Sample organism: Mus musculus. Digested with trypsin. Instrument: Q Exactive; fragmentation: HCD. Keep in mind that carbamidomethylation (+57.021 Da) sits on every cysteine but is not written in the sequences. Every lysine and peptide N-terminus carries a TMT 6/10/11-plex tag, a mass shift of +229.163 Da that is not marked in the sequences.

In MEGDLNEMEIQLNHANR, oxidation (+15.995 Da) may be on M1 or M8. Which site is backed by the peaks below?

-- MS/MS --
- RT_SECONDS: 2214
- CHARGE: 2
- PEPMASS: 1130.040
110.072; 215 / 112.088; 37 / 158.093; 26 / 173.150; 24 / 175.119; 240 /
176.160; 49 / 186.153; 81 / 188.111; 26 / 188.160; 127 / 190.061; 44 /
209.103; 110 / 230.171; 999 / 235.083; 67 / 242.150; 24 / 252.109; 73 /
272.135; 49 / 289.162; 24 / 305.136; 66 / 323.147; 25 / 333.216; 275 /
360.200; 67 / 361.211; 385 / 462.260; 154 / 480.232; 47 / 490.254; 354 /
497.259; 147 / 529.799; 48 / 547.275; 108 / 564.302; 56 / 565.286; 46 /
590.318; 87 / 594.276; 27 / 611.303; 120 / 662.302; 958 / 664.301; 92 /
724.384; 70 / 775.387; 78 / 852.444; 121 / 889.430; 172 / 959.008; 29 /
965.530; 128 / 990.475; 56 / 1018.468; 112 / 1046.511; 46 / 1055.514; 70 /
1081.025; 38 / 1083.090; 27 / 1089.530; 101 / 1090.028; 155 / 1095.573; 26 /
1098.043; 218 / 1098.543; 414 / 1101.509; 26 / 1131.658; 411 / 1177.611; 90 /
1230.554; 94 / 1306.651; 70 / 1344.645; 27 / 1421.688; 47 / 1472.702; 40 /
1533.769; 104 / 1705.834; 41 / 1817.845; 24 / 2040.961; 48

With the modification on M8 there is a fit to b1 at 361.211, b2 at 490.254 and b4 at 662.302; with it on M1 there is not. It is on M8, making the peptide MEGDLNEM[+15.9949]EIQLNHANR.

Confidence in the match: high
Peak labels:
110.072 imm. H
112.088 imm. R-17
158.093 y1-17
175.119 y1
209.103 internal HA
230.171 tag ion
242.150 internal IQ
252.109 internal NH
272.135 y2-17
289.162 y2
323.147 internal NHA
333.216 a1
360.200 y3
361.211 b1
462.260 a2
480.232 y4-17
490.254 b2
497.259 y4
547.275 b3
594.276 y5-17
611.303 y5
662.302 b4
724.384 y6
775.387 b5
852.444 y7
889.430 b6
965.530 y8
990.475 a7
1018.468 b7
1098.043 p-64^2+
1098.543 p-64^2+ 13C
1101.509 b8-64
1177.611 y10-64
1230.554 b9-64
1306.651 y11-64
1705.834 y15-64